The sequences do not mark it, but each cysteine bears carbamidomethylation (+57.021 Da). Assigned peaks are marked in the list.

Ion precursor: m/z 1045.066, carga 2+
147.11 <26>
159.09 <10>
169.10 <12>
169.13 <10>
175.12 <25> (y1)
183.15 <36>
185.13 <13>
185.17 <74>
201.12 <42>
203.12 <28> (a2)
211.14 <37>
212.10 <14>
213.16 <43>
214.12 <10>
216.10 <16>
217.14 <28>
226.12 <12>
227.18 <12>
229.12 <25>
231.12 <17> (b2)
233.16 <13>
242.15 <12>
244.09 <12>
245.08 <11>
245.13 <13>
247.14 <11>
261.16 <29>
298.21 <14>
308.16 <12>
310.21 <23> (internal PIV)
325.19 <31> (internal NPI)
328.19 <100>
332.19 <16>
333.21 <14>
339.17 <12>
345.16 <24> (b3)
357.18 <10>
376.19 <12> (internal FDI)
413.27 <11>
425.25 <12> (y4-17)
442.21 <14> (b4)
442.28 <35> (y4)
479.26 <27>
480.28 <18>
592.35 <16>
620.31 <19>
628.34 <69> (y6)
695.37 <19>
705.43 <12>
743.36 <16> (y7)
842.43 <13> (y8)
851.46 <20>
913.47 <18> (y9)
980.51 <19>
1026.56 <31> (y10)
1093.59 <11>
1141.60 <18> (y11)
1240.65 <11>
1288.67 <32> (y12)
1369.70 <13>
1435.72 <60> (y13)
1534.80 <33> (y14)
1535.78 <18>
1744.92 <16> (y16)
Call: MVNPIVFFDIAVDGEPLGR - fairly high, 90%
Mods: none | Chemical formula: C96H149N23O27S | Intensity explained: 36% | Cleavages seen: 14 of 18 | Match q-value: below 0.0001 | Order not fixed by the main ion series: M1-V2, G14-E15, P16-G18
Likely co-fragmented peptide: VIDIFDTDGNGEVDFKEFIEGVSQFSVK, charge 3, m/z 1045.52; its peaks: y1 147.11, b2 213.16, b3 328.19, y3 333.21, y4 480.28, y6 695.37, y8 851.46, y9 980.51, y10 1093.59, y12 1369.70

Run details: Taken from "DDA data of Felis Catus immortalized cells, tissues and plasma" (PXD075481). The biological material was derived from Felis catus. Recorded for this sample: material: brain tissue; health: healthy. Protease used: trypsin. MS instrument: Q Exactive HF | fragmentation: HCD.